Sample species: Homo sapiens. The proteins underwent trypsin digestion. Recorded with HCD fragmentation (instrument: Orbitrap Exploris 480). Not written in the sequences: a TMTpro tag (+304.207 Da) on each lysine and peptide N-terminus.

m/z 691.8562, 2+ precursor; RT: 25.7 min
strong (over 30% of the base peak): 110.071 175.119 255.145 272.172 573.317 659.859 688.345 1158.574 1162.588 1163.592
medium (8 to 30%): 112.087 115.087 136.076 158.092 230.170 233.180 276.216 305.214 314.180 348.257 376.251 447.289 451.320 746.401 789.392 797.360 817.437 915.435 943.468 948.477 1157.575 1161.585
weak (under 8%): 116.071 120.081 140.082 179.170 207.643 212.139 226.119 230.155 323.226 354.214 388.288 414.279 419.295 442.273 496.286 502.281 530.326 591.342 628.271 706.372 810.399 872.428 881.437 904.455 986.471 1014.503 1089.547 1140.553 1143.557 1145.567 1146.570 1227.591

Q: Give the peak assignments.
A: y1 +R = 175.119, y2 +P = 272.172, y4 +MV = 502.281, y5 +A = 573.317, y6 +D = 688.345, y7 +T = 789.392, b1 +A = 376.251, b2 +A = 447.289, b5 +M(ox)TD = 810.399, b6 +A = 881.437, y1-NH3 = 158.092, y2-NH3 = 255.145, y3-NH3 = 354.214, y8-CH4SO = 872.428, y9-CH4SO = 943.468, b3-CH4SO = 530.326, b5-CH4SO = 746.401, b6-CH4SO = 817.437, b7-CH4SO = 948.477, a1 = 348.257, a2 = 419.295, parent-CH4SO^2+ = 659.859, immonium R-NH3 = 112.087, tag ion = 305.214

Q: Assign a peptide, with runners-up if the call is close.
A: AAM(ox)TDAMVPR
Estimated confidence: 99%

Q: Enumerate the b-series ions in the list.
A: b1, b2, b5 and b6.

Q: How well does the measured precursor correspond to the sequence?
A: The error is -2.9 ppm relative to the theoretical m/z of 691.8582.

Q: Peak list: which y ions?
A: y1, y2, y4, y5, y6 and y7.

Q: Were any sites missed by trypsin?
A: Zero.